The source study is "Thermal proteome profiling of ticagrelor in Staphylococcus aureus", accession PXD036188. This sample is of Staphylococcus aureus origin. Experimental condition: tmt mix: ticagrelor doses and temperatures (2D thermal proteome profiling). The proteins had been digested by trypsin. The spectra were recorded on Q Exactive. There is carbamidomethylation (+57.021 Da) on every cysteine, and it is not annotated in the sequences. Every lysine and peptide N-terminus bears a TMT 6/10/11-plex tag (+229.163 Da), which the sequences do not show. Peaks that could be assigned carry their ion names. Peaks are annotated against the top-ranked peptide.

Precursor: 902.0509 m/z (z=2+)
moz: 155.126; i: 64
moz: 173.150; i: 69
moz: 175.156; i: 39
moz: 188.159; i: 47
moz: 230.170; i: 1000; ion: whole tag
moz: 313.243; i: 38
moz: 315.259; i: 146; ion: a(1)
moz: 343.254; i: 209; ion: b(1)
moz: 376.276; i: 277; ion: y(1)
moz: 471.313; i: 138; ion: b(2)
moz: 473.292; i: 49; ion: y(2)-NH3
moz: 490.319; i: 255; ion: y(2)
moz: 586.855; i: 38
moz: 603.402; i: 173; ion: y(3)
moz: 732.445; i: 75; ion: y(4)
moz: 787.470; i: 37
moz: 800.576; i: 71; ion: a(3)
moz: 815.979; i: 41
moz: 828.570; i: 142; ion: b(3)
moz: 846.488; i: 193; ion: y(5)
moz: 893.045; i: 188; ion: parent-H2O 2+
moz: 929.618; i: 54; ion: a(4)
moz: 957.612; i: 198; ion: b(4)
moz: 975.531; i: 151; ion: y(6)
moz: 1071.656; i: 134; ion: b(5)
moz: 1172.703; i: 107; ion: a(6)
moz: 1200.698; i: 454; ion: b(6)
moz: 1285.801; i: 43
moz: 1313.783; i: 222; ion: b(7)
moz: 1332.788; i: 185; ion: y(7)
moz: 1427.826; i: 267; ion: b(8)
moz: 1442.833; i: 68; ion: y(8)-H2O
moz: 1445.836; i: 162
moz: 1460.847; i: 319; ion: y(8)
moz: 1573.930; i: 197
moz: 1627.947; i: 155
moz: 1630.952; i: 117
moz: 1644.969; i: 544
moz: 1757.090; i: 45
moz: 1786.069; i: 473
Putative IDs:
  IQKENEINK: 99%
Modified residues: only the fixed ones
Elemental formula: C71[13C]12H142N17[15N]3O23
Calculated monoisotopic mass: 1802.0870 Da
Source protein: Protein GrpE (grpE, P63191)
Location: 91-99
Protein's organism: Staphylococcus aureus
Residues whose order the peaks leave open: none